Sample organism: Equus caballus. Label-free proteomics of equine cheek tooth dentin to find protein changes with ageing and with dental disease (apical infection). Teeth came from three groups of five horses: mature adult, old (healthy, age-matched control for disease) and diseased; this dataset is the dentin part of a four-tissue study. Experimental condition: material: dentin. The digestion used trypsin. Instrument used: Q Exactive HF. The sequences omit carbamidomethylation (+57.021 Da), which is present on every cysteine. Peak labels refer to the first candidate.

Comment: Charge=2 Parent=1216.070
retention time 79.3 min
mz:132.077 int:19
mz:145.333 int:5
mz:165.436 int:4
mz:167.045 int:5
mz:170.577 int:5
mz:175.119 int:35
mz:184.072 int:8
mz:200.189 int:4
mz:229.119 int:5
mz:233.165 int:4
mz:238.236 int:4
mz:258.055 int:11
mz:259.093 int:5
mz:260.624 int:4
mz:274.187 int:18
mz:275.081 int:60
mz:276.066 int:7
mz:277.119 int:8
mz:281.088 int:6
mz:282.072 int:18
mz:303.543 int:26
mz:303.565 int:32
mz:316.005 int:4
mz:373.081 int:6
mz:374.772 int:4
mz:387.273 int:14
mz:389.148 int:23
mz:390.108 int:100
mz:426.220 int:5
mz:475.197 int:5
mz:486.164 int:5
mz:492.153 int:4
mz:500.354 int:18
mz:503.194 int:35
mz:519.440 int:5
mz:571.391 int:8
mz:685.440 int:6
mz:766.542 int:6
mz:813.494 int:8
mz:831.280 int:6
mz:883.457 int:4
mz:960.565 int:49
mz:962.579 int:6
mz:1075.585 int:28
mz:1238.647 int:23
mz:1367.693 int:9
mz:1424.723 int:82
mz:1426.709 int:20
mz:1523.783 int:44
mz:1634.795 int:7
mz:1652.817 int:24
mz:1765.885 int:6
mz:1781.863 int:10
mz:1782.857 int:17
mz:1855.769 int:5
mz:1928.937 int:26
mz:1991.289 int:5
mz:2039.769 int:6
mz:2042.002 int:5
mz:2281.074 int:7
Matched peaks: y1 (175.119), y2 (274.187), y3 (387.273), y4 (500.354), y5 (571.391), y6 (685.440), y7 (813.494), y8 (960.565), y9 (1075.585), y10 (1238.647), y11 (1367.693), y12 (1424.723), y13 (1523.783), y14 (1652.817), y15 (1781.863), y16 (1928.937), y17 (2042.002), b2 (275.081), b3 (390.108), b4 (503.194), y14-H2O (1634.795), b2-NH3 (258.055), b3-NH3 (373.081), b4-NH3 (486.164), a4 (475.197), int. DL (229.119), int. EE (259.093), int. CD (276.066), int. FE (277.119), int. CDL (389.148), y15 13C (1782.857)
What it could be:
* NCDLFEEVGEYDFQNALIVR, firm
Mods: only the fixed ones | Cleavages seen: 18 of 19 | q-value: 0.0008 | Organism: Equus caballus | Precursor neutral mass: 2430.125 Da